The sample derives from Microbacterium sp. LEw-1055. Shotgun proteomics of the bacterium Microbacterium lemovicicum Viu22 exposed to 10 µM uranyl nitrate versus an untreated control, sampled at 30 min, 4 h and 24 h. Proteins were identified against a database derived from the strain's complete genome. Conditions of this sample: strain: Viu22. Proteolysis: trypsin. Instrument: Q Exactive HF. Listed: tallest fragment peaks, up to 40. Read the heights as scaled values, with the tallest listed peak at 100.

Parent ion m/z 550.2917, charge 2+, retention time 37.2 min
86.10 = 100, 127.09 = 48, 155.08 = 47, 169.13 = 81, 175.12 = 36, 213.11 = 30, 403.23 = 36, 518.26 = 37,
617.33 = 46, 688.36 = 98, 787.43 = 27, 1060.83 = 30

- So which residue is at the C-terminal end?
  Arginine, i.e. R.

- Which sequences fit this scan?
  GTGPVAVDVER
Probability correct: 99%

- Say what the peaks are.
  127.09	int GP-CO
155.08	int GP
175.12	y1
403.23	y3
518.26	y4
617.33	y5
688.36	y6
787.43	y7